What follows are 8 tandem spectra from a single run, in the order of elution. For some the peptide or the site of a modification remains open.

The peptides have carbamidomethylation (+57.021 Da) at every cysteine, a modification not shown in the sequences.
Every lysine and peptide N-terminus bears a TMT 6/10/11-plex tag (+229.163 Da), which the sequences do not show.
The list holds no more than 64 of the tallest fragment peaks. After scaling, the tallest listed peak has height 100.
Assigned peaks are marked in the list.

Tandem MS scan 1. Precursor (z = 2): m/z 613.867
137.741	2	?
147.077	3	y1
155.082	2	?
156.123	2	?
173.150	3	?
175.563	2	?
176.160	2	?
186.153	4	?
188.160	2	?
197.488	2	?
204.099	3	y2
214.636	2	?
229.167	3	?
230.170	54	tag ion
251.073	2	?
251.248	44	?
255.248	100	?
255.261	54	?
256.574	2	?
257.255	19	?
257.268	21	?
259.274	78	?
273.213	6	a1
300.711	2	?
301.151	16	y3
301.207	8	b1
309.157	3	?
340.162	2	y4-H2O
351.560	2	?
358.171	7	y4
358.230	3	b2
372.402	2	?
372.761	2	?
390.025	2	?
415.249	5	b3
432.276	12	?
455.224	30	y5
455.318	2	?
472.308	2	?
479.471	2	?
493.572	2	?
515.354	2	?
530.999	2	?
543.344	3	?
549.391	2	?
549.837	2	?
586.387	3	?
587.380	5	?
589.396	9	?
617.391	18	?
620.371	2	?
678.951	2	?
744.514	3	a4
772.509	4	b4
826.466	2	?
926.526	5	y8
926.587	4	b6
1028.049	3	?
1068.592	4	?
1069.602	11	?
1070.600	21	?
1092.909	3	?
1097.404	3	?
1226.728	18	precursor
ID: AGGKPGPGQ 0.90
Theoretical neutral mass: 1225.7185 Da
Explained intensity: 27%
Neutral mass: 1225.719 Da
Peptide ends: one end was not made by the enzyme

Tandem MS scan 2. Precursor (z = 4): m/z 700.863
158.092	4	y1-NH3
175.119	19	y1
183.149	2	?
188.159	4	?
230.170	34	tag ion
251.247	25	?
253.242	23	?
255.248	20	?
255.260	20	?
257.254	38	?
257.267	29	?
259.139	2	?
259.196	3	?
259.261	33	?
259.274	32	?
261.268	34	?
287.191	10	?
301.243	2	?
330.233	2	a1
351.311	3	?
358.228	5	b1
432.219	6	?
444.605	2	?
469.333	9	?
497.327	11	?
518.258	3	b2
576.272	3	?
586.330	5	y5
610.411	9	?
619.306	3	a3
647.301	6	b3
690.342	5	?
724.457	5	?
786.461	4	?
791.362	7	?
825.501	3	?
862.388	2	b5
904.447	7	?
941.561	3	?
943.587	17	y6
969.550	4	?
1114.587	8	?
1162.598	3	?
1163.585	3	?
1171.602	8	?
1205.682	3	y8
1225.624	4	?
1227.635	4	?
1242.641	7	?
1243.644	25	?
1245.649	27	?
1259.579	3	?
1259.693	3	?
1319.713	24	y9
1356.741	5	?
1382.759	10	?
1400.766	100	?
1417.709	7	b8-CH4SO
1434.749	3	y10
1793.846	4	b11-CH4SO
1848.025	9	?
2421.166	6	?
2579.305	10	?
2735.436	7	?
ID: QCENTM(+15.99)KN(+0.98)NFDKPNTVR 0.75; QCENTM(+15.99)KNN(+0.98)FDKPNTVR 0.15
Neutral mass: 2799.423 Da

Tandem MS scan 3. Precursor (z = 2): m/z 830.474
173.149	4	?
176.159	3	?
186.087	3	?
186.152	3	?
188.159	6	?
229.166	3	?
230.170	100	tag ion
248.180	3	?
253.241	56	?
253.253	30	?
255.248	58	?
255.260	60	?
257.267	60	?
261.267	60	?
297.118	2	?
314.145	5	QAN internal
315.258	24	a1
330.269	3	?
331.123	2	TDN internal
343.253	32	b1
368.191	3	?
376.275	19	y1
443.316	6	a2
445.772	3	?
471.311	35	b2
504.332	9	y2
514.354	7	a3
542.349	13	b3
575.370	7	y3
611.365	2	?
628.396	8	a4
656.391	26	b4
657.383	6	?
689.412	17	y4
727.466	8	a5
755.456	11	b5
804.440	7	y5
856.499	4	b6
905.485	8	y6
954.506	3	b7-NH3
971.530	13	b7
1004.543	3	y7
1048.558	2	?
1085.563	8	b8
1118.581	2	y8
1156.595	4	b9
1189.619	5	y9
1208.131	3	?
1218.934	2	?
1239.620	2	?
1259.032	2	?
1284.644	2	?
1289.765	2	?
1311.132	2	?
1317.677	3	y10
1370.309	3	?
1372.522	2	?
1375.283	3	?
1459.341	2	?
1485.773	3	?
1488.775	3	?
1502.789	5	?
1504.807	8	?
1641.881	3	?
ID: LQANVTDNAQK 0.99
Theoretical neutral mass: 1658.9357 Da
Explained intensity: 48%
Neutral mass: 1658.933 Da
Peptide ends: one end was not made by the enzyme

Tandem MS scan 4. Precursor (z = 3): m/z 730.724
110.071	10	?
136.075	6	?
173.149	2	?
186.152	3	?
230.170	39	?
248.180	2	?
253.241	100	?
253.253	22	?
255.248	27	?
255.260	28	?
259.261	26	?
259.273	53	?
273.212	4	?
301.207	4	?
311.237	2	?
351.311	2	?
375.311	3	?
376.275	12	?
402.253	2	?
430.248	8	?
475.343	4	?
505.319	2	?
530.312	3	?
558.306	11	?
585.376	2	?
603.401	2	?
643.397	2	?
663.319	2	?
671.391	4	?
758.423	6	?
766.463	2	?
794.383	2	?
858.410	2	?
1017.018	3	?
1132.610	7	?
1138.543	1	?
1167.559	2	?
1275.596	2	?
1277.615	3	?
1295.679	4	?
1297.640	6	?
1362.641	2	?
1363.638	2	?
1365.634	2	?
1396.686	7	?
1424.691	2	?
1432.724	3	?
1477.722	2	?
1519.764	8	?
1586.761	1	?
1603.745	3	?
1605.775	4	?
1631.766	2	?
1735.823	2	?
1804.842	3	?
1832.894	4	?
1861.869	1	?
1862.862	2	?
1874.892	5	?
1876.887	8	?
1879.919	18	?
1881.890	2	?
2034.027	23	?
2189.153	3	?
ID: unidentified
Neutral mass: 2189.150 Da

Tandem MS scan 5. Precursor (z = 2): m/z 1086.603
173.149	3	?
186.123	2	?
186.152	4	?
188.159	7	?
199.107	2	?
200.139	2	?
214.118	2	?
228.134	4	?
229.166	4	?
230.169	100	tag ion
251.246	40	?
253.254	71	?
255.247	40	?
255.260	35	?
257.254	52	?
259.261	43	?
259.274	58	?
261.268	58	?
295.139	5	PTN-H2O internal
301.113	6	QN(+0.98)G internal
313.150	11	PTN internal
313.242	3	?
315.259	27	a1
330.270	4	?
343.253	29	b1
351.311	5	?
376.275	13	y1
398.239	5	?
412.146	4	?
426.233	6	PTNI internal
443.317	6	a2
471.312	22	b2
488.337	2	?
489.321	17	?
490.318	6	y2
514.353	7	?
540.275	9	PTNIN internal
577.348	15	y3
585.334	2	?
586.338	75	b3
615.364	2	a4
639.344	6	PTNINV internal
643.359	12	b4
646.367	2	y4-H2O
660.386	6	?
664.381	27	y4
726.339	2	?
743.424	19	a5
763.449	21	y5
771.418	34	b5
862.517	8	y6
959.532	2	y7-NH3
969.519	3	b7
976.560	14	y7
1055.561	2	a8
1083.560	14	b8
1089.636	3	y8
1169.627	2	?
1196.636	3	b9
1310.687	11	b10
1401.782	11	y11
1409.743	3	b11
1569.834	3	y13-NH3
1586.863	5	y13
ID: IQN(+0.98)GQPTNINVVSSNK 0.99
Theoretical neutral mass: 2171.1952 Da
Explained intensity: 52%
Neutral mass: 2171.191 Da

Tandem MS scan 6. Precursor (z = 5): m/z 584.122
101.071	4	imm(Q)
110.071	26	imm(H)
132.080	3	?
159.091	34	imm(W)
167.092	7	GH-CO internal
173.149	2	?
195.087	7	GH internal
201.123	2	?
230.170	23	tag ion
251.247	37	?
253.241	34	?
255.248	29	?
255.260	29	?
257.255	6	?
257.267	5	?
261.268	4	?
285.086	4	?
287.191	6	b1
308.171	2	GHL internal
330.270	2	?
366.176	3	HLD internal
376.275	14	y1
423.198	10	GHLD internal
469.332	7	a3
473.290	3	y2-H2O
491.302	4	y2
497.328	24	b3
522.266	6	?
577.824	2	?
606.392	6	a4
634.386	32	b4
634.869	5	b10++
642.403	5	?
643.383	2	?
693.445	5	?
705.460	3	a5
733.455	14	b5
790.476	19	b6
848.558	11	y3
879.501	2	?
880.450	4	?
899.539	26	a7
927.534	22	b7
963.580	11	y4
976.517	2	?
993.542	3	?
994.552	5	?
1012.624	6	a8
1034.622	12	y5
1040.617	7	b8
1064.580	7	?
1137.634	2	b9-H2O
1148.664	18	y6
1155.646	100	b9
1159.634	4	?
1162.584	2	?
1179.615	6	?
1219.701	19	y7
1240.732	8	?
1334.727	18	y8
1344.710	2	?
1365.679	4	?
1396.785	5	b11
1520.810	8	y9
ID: GPIHVGHLDIQWDANADKDK 0.75; other 0.25
Neutral mass: 2915.574 Da

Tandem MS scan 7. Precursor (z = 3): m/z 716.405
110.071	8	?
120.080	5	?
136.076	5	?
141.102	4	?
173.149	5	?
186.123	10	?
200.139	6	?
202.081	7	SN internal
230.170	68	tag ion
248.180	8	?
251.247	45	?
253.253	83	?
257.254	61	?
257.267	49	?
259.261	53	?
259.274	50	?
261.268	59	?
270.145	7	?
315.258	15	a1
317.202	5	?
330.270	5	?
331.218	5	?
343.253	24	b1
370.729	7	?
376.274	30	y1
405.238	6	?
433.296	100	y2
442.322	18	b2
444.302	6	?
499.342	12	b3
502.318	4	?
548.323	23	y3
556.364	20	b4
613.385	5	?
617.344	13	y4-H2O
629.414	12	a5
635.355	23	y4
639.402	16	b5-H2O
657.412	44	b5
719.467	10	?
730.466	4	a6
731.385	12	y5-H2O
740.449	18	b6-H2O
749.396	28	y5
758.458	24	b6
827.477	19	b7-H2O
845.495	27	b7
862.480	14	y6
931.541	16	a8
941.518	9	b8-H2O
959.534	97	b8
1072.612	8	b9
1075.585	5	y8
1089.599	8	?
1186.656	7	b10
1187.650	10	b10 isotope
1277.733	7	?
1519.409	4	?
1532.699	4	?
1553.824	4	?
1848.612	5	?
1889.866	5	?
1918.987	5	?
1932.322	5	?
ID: IVGGTTSNINVLNSN(+0.98)GK 0.99
Theoretical neutral mass: 2146.1999 Da
Explained intensity: 56%
Neutral mass: 2146.193 Da

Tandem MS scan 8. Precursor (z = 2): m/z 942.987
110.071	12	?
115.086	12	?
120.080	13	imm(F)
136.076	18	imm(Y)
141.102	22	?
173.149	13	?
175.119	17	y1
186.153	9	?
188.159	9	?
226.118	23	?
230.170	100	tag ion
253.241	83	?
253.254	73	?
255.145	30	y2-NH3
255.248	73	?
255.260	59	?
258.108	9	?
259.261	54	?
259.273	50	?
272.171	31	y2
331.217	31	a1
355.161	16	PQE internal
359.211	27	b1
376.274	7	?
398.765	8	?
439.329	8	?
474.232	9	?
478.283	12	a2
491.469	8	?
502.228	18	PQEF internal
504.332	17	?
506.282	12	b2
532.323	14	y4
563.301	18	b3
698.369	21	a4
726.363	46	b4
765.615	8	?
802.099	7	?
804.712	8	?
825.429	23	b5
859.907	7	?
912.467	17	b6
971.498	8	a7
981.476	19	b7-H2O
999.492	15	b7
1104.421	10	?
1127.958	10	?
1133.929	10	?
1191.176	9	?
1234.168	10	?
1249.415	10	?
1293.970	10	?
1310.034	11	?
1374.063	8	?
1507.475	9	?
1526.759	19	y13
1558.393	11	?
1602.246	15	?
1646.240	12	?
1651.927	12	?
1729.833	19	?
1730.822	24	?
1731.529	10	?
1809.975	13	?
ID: EFGYVSSPQEFIPR 0.99
Theoretical neutral mass: 1883.9621 Da
Explained intensity: 40%
Neutral mass: 1883.959 Da
Peptide ends: one end was not made by the enzyme

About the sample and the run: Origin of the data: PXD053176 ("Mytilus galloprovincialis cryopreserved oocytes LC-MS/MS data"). The biological material was derived from Mytilus galloprovincialis. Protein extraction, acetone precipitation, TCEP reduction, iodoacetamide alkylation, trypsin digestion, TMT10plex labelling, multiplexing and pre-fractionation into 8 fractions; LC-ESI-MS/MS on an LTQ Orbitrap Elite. Sample conditions: material: oocytes; multiplexed conditions: seawater control, DMSO 1.5 M, ethylene glycol 1.5 M, each cryoprotectant with flash freezing or monitored slow freezing; fraction: 5. The protease here was trypsin. Instrument: LTQ Orbitrap Elite.